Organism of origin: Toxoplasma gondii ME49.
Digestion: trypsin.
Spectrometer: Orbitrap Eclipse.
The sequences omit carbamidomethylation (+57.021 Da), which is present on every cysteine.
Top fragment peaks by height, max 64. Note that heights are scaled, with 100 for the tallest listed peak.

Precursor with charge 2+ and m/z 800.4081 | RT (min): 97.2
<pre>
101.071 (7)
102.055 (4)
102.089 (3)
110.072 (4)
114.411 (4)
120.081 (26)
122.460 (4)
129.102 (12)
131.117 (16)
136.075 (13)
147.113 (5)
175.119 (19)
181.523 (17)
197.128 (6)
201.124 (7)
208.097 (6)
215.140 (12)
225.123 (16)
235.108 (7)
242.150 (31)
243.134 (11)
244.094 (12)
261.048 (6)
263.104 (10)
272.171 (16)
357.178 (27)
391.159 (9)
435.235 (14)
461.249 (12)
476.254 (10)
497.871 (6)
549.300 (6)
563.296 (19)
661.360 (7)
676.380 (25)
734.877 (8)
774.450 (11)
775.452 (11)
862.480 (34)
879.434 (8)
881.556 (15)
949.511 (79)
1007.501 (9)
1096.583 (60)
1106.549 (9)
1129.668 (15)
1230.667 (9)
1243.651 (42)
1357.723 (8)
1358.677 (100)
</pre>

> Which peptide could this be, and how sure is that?
1) LQDFFSSVLQYPR | 90%

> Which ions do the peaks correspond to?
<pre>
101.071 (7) [imm. Q]
102.055 (4) [unknown]
102.089 (3) [unknown]
110.072 (4) [unknown]
114.411 (4) [unknown]
120.081 (26) [imm. F]
122.460 (4) [unknown]
129.102 (12) [unknown]
131.117 (16) [unknown]
136.075 (13) [imm. Y]
147.113 (5) [unknown]
175.119 (19) [y1]
181.523 (17) [unknown]
197.128 (6) [unknown]
201.124 (7) [unknown]
208.097 (6) [unknown]
215.140 (12) [unknown]
225.123 (16) [b2-NH3]
235.108 (7) [internal FS]
242.150 (31) [b2]
243.134 (11) [unknown]
244.094 (12) [internal QD]
261.048 (6) [unknown]
263.104 (10) [internal DF]
272.171 (16) [y2]
357.178 (27) [b3]
391.159 (9) [internal QDF]
435.235 (14) [y3]
461.249 (12) [unknown]
476.254 (10) [unknown]
497.871 (6) [unknown]
549.300 (6) [unknown]
563.296 (19) [y4]
661.360 (7) [unknown]
676.380 (25) [y5]
734.877 (8) [unknown]
774.450 (11) [unknown]
775.452 (11) [y6]
862.480 (34) [y7]
879.434 (8) [unknown]
881.556 (15) [unknown]
949.511 (79) [y8]
1007.501 (9) [unknown]
1096.583 (60) [y9]
1106.549 (9) [unknown]
1129.668 (15) [unknown]
1230.667 (9) [unknown]
1243.651 (42) [y10]
1357.723 (8) [unknown]
1358.677 (100) [y11]
</pre>